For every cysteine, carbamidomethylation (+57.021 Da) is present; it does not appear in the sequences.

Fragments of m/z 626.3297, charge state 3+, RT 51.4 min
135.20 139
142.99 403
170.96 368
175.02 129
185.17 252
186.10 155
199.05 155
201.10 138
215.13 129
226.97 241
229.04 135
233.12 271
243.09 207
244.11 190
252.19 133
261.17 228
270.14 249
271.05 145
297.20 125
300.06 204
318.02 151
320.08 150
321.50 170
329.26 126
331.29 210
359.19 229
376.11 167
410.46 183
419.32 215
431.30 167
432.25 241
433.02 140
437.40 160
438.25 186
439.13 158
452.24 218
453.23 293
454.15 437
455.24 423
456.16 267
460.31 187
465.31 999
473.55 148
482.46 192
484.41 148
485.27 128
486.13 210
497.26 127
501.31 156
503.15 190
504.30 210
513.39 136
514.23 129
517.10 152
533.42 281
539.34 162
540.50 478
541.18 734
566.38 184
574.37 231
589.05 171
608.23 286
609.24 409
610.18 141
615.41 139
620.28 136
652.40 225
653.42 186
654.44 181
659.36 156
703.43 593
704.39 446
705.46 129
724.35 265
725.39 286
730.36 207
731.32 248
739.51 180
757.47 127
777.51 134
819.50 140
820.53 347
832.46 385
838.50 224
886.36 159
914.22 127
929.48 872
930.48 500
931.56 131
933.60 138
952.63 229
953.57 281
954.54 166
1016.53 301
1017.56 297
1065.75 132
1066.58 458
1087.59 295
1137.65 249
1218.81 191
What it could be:
- GLVFIEMASPEEAATALK 99%
Chemical formula: C84H137N19O27S
Mass error: +1.1 ppm
Bonds covered: 10 of 17
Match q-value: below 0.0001
Residues the ladder does not order: G1-V3, F4-E6, A16-K18
Peak identities: a2 142.99; b3-H2O or y5^2 252.19; b3 270.14; y3 331.29; y4 432.25; y9^2 465.31; y6 574.37; b12^2 652.40; b6 659.36; y7 703.43; y8 832.46; y9 929.48; y9+i 930.48; y10 1016.53; y11 1087.59

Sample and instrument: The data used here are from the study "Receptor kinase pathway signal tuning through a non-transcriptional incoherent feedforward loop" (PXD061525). This sample is of Arabidopsis thaliana origin. Conditions of this sample: treatment: CLE45 peptide; material: roots; dose: 20 nM; time: 3 h treatment; extract: anti-GFP immunoprecipitate, gel lane 15-250 kDa. Digestion enzyme: trypsin. The mass spectrometer was Orbitrap Fusion. Fragments were measured at unit resolution, so match them within 0.5 m/z.